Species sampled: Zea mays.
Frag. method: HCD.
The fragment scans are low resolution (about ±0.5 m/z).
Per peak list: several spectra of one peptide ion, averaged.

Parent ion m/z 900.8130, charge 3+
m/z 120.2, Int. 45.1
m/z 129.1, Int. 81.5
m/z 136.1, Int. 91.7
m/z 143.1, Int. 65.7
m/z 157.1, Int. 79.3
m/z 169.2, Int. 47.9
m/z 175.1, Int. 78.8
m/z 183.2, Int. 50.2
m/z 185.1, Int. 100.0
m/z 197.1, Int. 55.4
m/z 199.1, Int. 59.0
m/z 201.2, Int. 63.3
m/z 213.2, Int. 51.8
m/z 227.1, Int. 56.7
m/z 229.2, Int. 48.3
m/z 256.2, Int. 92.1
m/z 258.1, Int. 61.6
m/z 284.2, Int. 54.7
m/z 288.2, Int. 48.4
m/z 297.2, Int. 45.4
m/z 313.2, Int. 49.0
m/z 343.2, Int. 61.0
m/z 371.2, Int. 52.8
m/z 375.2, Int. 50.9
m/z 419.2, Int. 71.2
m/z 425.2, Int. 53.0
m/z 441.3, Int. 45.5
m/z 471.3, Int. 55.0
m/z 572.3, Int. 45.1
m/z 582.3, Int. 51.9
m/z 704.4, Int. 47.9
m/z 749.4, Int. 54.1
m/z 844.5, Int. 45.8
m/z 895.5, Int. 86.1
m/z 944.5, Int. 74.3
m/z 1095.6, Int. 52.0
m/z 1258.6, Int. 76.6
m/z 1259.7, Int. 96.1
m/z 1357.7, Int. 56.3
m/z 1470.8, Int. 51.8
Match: GDGLGAEIVGTFILVYTVFSATDAKR (confidence 90%)
Residues the ladder does not order: G1-L4, G5-A6, E7-I13, T17-V18, F19-K25
Peak identities: 120.2 -> Imm-F; 136.1 -> Imm-Y; 157.1 -> y1-H2O+; 175.1 -> y1+; 343.2 -> b4+; 471.3 -> b6+; 582.3 -> b7-H2O+; 895.5 -> y8+; 1095.6 -> y10+; 1258.6 -> y11+; 1357.7 -> y12+; 1470.8 -> y13+